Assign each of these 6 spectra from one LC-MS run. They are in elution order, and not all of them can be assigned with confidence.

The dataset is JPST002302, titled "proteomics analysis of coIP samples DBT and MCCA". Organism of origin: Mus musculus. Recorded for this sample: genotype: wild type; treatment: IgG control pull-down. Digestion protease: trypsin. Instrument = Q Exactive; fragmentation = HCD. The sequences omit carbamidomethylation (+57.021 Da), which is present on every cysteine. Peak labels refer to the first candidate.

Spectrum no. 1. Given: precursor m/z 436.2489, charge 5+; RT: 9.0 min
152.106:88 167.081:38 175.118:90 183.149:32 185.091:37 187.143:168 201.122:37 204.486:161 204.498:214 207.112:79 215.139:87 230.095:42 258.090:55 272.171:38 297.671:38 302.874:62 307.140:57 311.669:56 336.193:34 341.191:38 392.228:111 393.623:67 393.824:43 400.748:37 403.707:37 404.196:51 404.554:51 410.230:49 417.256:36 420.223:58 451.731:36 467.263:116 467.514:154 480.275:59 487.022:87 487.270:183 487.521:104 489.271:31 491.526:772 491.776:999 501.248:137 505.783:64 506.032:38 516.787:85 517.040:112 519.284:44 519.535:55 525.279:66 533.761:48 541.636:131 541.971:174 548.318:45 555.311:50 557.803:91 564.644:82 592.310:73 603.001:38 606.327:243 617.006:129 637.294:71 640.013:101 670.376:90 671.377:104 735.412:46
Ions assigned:
175.118 → y1
187.143 → a2
215.139 → b2
272.171 → y2
410.230 → y12^3
480.275 → y14^3
489.271 → y10-NH3^2
541.636 → y16^3
541.971 → y16^3 iso1
557.803 → y11-NH3^2
606.327 → y12-NH3^2
617.006 → b18^3
670.376 → b12^2
671.377 → y13^2
Likeliest peptide: LTPSRPSPLPHRPR(me2)GGGGGPR (confidence 0.20); else LTPSRPSPLPHR(me2)PRGGGGGPR (confidence 0.10); else other (confidence 0.70)
Localization is not certain.

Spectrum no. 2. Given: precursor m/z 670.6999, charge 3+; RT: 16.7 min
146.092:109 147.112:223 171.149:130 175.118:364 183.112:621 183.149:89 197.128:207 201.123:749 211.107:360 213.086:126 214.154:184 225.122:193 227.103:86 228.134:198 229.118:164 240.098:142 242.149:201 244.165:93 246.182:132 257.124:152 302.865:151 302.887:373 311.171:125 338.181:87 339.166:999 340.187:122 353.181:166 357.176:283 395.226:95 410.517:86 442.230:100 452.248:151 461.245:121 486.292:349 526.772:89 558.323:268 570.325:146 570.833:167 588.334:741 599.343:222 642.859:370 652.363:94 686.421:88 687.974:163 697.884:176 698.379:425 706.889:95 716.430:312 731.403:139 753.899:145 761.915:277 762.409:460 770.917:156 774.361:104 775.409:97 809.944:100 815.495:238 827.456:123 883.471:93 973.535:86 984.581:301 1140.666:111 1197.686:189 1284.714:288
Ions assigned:
147.112 → y1
201.123 → a2
211.107 → b2-H2O
214.154 → int QL-CO
228.134 → int VQ
229.118 → b2
242.149 → int QL
246.182 → y2
257.124 → int QQ
339.166 → b3-H2O
357.176 → b3
452.248 → b4-H2O
558.323 → y6
570.833 → y11^2
599.343 → y12^2
642.859 → y13^2
686.421 → y7
697.884 → y14-H2O^2
698.379 → y14-NH3^2
706.889 → y14^2
761.915 → y15-H2O^2
762.409 → y15-NH3^2
770.917 → y15^2
775.409 → b14^2
827.456 → y16^2
1140.666 → y11
1197.686 → y12
1284.714 → y13
Likeliest peptide: EVQLQQSGP(ox)ELVKPGASVK (confidence 0.70); else other (confidence 0.30)

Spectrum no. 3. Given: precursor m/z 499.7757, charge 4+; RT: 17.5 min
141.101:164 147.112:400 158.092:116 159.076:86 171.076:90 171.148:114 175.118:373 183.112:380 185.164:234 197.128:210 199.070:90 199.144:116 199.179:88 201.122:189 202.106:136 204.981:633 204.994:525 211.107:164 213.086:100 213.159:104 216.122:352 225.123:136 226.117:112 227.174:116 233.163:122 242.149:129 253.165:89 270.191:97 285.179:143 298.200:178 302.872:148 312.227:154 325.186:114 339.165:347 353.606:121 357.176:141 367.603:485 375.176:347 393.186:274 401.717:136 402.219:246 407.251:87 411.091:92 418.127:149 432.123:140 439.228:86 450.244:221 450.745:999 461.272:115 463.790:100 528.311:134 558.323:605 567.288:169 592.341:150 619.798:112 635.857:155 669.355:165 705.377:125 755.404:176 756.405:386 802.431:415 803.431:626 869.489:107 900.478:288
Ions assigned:
147.112 → y1
201.122 → a2
211.107 → b2-H2O
339.165 → b3-H2O
357.176 → b3
407.251 → y8^2
461.272 → y5
463.790 → y9^2
528.311 → y10^2
558.323 → y6
592.341 → y12^2
635.857 → y13^2
755.404 → y15-NH3^2
Likeliest peptide: EVQLQQSGAELVRPGASVK (confidence 0.99)
Formula: C85H146N26O29
Specificity: one end was not made by the enzyme

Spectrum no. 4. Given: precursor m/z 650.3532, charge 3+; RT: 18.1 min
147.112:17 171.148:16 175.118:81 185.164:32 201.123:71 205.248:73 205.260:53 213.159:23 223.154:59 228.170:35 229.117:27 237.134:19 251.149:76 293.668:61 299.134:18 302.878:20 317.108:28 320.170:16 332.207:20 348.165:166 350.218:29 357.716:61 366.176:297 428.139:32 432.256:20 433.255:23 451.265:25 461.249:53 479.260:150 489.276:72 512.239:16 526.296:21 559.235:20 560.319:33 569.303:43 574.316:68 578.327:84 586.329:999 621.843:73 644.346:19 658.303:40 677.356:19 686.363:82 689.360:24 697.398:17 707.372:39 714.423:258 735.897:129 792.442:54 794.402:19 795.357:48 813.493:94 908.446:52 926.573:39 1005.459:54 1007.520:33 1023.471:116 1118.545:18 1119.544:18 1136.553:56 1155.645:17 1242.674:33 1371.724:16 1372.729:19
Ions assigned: no ion series assigned
Likeliest peptide: unknown

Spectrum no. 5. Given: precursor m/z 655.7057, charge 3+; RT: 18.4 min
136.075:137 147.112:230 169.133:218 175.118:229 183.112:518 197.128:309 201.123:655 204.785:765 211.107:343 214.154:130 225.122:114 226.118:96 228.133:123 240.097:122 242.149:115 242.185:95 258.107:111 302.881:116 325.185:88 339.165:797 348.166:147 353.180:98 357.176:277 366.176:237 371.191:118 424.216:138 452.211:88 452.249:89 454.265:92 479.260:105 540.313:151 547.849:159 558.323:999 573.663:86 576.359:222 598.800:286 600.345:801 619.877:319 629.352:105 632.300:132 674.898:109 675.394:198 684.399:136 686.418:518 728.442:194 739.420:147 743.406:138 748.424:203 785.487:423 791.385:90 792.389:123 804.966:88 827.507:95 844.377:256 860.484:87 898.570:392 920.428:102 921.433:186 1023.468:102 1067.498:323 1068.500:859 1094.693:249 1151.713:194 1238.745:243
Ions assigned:
147.112 → y1
169.133 → int PV-CO
197.128 → int PV
201.123 → a2
211.107 → b2-H2O
214.154 → int QL-CO
226.118 → int PGA
228.133 → int VQ
240.097 → int QE-H2O
242.149 → int QL
258.107 → int QE
339.165 → b3-H2O
353.180 → int LQE-H2O
357.176 → b3
371.191 → int LQE
452.249 → b4-H2O
540.313 → y6-H2O
547.849 → y11^2
558.323 → y6
576.359 → y12^2
619.877 → y13^2
675.394 → y14-H2O^2
684.399 → y14^2
686.418 → y7
739.420 → y15-H2O^2
748.424 → y15^2
785.487 → y8
804.966 → y16^2
898.570 → y9
1094.693 → y11
1151.713 → y12
1238.745 → y13
Likeliest peptide: EVQLQESGPVLVKPGASVK (confidence 0.75); else other (confidence 0.25)

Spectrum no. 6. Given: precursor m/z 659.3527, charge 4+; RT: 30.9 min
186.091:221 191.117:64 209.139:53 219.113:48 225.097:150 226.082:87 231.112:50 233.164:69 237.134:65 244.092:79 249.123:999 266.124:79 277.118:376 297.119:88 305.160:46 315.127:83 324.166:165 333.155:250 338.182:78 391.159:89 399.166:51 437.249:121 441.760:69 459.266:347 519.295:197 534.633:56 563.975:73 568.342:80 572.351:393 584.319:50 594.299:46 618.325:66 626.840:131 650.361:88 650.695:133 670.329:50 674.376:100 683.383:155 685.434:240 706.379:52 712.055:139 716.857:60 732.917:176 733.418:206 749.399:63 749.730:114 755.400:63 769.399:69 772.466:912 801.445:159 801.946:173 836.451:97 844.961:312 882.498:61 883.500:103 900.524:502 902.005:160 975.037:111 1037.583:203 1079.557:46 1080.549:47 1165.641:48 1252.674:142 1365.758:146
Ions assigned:
626.840 → b12^2
674.376 → b13-H2O^2
683.383 → b13^2
755.400 → y14^2
1252.674 → b12
1365.758 → b13
Likeliest peptide: AGKDIRPSDIAQITSTPTSSM(ox)LTVK at M+1 (confidence 0.55); else AGKDIRPSDIAQITSTP(ox)TSSMLTVK at M+1 (confidence 0.05); else other (confidence 0.40)
Localization is not certain.